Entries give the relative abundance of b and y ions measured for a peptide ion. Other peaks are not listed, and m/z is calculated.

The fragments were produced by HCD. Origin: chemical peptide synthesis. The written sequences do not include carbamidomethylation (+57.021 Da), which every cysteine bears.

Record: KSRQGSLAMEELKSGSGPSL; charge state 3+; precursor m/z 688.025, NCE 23
132.102 | 20 y1+
316.187 | 40 y3+
414.738 | 60 b8++
480.258 | 60 b9++
544.779 | 60 b10++
609.301 | 100 b11++
665.843 | 60 b12++
729.890 | 40 b13++
732.389 | 40 y8+
845.473 | 40 y9+
873.944 | 80 b17++
965.986 | 40 b19++
974.515 | 20 y10+
1103.558 | 20 y11+

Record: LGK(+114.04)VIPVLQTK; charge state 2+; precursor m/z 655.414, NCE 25
147.113 | 2 y1+
248.160 | 8 y2+
376.219 | 5 y3+
413.251 | 55 b3+
489.303 | 7 y4+
512.319 | 38 b4+
570.361 | 35 y9++
588.372 | 2 y5+
598.872 | 29 y10++
625.403 | 55 b5+
685.424 | 100 y6+
722.456 | 1 b6+
798.508 | 48 y7+
821.524 | 5 b7+
897.577 | 46 y8+
934.608 | 4 b8+
1062.667 | 4 b9+
1139.715 | 1 y9+
1163.715 | 1 b10+

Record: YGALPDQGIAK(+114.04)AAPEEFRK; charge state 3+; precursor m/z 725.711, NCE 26
147.113 | 1 y1+
221.092 | 14 b2+
292.129 | 44 b3+
403.214 | 5 y6++
405.213 | 7 b4+
438.732 | 1 y7++
450.282 | 2 y3+
579.325 | 1 y4+
595.320 | 1 y9++
630.838 | 1 y10++
715.891 | 3 y12++
779.920 | 5 y13++
805.420 | 19 y6+
837.434 | 4 y14++
876.457 | 6 y7+
885.960 | 100 y15++
915.457 | 1 b9+
942.502 | 7 y16++
947.495 | 7 y8+
978.021 | 4 y17++
1006.532 | 6 y18++
1189.632 | 1 y9+
1260.670 | 3 y10+

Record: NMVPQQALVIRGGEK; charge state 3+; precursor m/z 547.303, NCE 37
147.113 | 18 y1+
246.091 | 89 b2+
345.159 | 55 b3+
390.198 | 11 y4+
535.819 | 8 y10++
546.299 | 17 y5+
599.849 | 14 y11++
648.375 | 100 y12++
659.383 | 39 y6+
697.909 | 9 y13++
758.452 | 49 y7+
871.536 | 52 y8+
942.573 | 79 y9+
1070.632 | 94 y10+
1198.690 | 14 y11+

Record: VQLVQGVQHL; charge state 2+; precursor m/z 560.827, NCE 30
132.102 | 4 y1+
228.134 | 100 b2+
269.161 | 18 y2+
341.218 | 49 b3+
390.722 | 1 y7++
397.219 | 11 y3+
440.287 | 6 b4+
447.264 | 1 y8++
496.288 | 3 y4+
511.293 | 6 y9++
553.309 | 30 y5+
625.367 | 4 b6+
681.368 | 24 y6+
780.436 | 44 y7+
893.520 | 82 y8+
1021.579 | 1 y9+

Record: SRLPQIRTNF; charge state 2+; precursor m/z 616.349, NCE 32
166.086 | 26 y1+
244.140 | 32 b2+
280.129 | 3 y2+
357.224 | 19 b3+
438.240 | 23 y7++
454.277 | 6 b4+
476.788 | 6 b8++
494.782 | 6 y8++
533.809 | 32 b9++
537.278 | 32 y4+
572.833 | 3 y9++
582.336 | 23 b5+
650.362 | 10 y5+
695.420 | 19 b6+
778.421 | 10 y6+
875.473 | 100 y7+
988.557 | 45 y8+

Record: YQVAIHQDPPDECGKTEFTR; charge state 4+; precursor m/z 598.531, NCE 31
175.119 | 4 y1+
276.167 | 1 y2+
292.129 | 30 b2+
391.198 | 3 b3+
419.725 | 2 y7++
423.235 | 4 y3+
478.235 | 2 b8++
479.554 | 5 y12+++
499.740 | 7 y8++
552.278 | 5 y4+
564.261 | 10 y9++
606.269 | 20 y15+++
621.775 | 3 y10++
643.964 | 5 y16+++
653.325 | 14 y5+
667.643 | 9 y17+++
670.301 | 14 y11++
700.665 | 34 y18+++
718.827 | 100 y12++
743.352 | 4 y19+++
776.341 | 8 y13++
777.338 | 3 b13++
781.420 | 2 y6+
838.442 | 8 y7+
840.370 | 4 y14++
908.900 | 6 y15++
955.463 | 1 b8+
998.472 | 4 y8+
1127.515 | 2 y9+
1242.542 | 2 y10+
1339.595 | 2 y11+
1436.647 | 3 y12+

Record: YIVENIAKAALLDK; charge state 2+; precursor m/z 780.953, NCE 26
147.113 | 12 y1+
262.140 | 23 y2+
277.155 | 46 b2+
375.224 | 14 y3+
376.223 | 15 b3+
488.308 | 9 y4+
505.266 | 9 b4+
528.824 | 6 y10++
537.303 | 2 b10++
559.345 | 8 y5+
593.346 | 18 y11++
593.845 | 5 b11++
619.309 | 11 b5+
630.382 | 16 y6+
642.880 | 100 y12++
699.422 | 13 y13++
707.901 | 4 b13++
732.393 | 15 b6+
758.477 | 15 y7+
803.430 | 6 b7+
829.514 | 45 y8+
931.525 | 2 b8+
942.598 | 12 y9+
1002.562 | 6 b9+
1056.641 | 26 y10+
1073.599 | 9 b10+
1185.684 | 32 y11+
1186.683 | 19 b11+
1284.752 | 37 y12+
1299.767 | 11 b12+
1414.794 | 12 b13+

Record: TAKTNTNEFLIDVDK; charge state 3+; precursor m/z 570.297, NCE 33
147.113 | 22 y1+
173.092 | 22 b2+
262.140 | 49 y2+
295.163 | 5 y5++
301.187 | 4 b3+
309.166 | 3 b6++
351.705 | 1 y6++
361.208 | 42 y3+
366.188 | 6 b7++
402.235 | 5 b4+
430.709 | 12 b8++
476.235 | 74 y4+
516.278 | 9 b5+
589.319 | 100 y5+
617.325 | 15 b6+
702.403 | 76 y6+
731.368 | 12 b7+
768.899 | 5 y13++
804.417 | 1 y14++
849.472 | 42 y7+
860.411 | 24 b8+
978.514 | 11 y8+
1007.479 | 5 b9+
1092.557 | 3 y9+
1120.563 | 1 b10+